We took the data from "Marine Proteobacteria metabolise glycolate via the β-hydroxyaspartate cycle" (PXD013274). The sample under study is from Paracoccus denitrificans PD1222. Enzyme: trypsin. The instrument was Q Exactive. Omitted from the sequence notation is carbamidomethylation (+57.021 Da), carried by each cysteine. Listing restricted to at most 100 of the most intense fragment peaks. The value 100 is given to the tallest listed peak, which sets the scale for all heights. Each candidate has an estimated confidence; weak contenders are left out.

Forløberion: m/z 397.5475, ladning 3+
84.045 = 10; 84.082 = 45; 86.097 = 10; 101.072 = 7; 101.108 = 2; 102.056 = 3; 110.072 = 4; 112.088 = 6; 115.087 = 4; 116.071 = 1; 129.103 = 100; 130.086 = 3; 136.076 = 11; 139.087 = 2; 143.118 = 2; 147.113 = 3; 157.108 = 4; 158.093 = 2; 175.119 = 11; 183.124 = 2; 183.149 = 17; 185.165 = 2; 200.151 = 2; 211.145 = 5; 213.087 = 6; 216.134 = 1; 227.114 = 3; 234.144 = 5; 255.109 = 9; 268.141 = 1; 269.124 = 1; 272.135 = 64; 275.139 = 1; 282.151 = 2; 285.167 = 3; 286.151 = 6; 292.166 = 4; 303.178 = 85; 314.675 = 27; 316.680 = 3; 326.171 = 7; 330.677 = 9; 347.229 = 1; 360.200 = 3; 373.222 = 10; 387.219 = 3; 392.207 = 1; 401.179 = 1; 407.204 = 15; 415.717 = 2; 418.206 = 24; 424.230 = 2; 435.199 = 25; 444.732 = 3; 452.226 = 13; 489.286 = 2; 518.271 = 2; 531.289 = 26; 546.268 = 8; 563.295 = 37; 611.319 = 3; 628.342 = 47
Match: RDYKPLDQR, firm, 99%
Modified residues: none | Error: +0.3 ppm | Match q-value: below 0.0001 | Organism: Paracoccus denitrificans | Measured neutral mass: 1189.621 Da
Peak annotations:
- 175.119: y1
- 303.178: y2
- 418.206: y3
- 531.289: y4
- 628.342: y5
- 314.675: y5^2
- 272.135: b2
- 435.199: b3
- 563.295: b4
- 282.151: b4^2
- 330.677: b5^2
- 387.219: b6^2
- 444.732: b7^2
- 157.108: y1-H2O
- 158.093: y1-NH3
- 285.167: y2-H2O
- 286.151: y2-NH3
- 401.179: y3-NH3
- 611.319: y5-NH3
- 255.109: b2-NH3
- 546.268: b4-NH3
- 407.204: a3
- 183.149: int(PL-CO)
- 211.145: int(PL)
- 292.166: int(YK)
- 326.171: int(PLD)
- 84.045: immonium Q-NH3
- 84.082: immonium K-NH3
- 86.097: immonium L/I
- 101.072: immonium Q
- 101.108: immonium K
- 112.088: immonium R-NH3
- 136.076: immonium Y